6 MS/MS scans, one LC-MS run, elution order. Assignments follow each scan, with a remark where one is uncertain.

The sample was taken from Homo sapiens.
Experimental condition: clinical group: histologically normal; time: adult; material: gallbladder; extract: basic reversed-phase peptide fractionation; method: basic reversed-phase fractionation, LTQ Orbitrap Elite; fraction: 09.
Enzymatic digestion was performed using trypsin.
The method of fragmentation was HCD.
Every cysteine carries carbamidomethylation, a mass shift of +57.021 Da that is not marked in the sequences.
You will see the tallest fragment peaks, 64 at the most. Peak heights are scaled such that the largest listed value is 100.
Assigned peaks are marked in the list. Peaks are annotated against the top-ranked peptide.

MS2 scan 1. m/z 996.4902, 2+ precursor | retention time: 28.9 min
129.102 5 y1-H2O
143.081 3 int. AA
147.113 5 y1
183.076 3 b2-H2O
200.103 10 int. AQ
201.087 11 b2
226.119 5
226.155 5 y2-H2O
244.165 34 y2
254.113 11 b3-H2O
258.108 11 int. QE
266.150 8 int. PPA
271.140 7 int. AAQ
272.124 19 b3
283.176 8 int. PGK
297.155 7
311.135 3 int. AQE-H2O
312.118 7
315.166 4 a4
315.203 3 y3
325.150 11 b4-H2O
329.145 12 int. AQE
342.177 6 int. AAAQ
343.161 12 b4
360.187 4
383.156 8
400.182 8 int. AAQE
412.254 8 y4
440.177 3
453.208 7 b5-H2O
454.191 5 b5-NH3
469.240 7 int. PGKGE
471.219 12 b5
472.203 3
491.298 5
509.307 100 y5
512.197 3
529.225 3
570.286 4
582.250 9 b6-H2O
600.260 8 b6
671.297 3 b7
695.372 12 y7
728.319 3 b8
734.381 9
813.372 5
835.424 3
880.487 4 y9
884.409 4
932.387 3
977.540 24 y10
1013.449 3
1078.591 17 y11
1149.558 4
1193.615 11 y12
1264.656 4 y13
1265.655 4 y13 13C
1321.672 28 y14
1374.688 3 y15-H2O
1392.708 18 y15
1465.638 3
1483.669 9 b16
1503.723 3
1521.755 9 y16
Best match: EAAAQEAGADTPGKGEPPAPK, 99%
Precursor neutral mass: 1990.966 Da
Residues whose order the peaks leave open: E1-A2, G13-K14, G15-E16

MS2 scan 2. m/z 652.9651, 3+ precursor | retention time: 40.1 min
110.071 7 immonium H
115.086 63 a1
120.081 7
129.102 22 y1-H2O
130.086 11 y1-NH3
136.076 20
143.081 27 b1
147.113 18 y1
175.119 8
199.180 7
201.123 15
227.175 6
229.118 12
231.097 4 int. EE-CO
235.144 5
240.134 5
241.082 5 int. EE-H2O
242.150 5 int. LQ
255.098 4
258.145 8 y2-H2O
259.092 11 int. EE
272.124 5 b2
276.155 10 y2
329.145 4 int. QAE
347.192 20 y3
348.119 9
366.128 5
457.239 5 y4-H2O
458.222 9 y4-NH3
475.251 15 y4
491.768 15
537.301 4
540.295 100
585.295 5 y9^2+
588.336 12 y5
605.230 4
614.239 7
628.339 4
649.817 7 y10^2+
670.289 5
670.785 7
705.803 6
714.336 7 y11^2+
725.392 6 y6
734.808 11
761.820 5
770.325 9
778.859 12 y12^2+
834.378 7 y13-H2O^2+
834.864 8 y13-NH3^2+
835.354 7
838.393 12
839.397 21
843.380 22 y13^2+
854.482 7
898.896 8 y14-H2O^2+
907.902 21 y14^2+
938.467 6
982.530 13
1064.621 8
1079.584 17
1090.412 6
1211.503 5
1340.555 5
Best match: (+43.01)-VEEEEERCQHLQAEK, 99%
Precursor neutral mass: 1955.873 Da
Residues whose order the peaks leave open: R7-Q9

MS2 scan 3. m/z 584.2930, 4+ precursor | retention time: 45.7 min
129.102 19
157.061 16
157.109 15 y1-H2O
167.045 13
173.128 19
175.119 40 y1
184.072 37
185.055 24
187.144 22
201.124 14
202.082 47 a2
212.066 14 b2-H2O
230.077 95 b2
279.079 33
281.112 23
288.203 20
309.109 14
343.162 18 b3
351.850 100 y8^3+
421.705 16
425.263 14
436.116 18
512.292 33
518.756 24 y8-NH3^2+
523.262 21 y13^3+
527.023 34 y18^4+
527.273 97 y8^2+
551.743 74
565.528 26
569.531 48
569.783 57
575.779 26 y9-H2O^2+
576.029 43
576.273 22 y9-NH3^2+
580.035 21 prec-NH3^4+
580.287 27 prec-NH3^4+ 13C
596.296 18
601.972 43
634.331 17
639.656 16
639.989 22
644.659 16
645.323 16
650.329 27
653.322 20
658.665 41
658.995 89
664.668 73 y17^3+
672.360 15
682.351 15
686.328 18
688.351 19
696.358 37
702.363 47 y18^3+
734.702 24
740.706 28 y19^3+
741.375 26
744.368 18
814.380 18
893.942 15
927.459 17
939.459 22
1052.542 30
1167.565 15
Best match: NDLGNPRGTLQDGTRRFTCR, 90%
Precursor neutral mass: 2333.143 Da
Residues whose order the peaks leave open: G4-R7, G8-D12, G13-C19

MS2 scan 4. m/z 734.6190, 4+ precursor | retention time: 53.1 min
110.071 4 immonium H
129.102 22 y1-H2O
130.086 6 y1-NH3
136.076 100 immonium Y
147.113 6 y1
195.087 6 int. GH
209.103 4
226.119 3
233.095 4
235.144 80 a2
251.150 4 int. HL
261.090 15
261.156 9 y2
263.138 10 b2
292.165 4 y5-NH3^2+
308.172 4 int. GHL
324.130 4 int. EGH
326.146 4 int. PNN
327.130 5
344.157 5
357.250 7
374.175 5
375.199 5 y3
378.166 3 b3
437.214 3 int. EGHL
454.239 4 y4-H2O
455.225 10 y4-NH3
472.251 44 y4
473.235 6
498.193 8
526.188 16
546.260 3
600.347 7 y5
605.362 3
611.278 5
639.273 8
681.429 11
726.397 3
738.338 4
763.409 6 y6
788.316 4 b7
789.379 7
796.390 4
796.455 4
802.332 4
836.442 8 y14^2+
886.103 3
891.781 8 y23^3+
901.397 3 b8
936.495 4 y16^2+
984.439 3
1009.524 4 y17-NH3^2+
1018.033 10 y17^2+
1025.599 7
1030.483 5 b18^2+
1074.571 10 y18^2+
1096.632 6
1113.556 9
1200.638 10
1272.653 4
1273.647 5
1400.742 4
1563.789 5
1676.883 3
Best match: YVDSEGHLYTVPIREQGN(+0.98)IYKPNNK, 55%; YVDSEGHLYTVPIREQ(+0.98)GNIYKPNNK, 40%
The site of the modification is ambiguous.
Precursor neutral mass: 2934.447 Da

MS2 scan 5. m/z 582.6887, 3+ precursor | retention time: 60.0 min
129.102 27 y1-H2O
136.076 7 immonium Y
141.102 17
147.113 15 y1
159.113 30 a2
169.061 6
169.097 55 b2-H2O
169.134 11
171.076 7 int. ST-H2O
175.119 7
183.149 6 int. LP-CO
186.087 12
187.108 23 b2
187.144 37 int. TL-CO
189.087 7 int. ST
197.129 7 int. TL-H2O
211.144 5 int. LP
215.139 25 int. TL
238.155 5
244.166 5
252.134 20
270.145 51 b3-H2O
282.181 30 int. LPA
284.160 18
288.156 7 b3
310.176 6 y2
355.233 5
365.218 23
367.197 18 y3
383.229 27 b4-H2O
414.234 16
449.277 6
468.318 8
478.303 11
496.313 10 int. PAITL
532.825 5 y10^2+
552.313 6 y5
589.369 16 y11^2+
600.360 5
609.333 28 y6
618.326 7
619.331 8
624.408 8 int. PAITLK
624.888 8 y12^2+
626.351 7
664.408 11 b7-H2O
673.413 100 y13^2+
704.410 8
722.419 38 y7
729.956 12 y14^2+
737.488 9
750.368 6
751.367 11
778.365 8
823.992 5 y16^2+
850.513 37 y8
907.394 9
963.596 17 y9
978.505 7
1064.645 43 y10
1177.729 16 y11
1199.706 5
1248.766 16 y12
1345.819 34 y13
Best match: VSTLPAITLKLGGKGYK, 99%
Precursor neutral mass: 1745.044 Da
Residues whose order the peaks leave open: G13-K14

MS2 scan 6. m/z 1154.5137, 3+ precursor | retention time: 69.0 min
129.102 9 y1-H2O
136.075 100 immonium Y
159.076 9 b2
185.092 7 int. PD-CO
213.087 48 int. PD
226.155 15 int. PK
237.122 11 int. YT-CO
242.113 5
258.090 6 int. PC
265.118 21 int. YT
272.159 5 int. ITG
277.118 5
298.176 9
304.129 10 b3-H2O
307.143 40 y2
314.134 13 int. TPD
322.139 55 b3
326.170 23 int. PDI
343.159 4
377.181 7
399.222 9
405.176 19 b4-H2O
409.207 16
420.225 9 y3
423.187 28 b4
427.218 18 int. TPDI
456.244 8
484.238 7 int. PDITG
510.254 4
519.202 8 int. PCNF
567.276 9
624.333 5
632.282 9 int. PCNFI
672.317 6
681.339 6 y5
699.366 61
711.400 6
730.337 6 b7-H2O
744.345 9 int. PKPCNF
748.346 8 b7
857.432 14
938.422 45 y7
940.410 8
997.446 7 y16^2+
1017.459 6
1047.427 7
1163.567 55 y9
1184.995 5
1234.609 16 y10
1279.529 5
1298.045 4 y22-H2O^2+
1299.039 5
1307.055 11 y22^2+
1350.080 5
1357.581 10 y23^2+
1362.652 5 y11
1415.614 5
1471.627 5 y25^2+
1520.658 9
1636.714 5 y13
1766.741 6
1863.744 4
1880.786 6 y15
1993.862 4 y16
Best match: TGYTPDITGTSCVDLN(+0.98)ECNQAPKPCNFICK, 55%; TGYTPDITGTSCVDLNECN(+0.98)QAPKPCNFICK, 40%
The site of the modification is ambiguous.
Precursor neutral mass: 3460.519 Da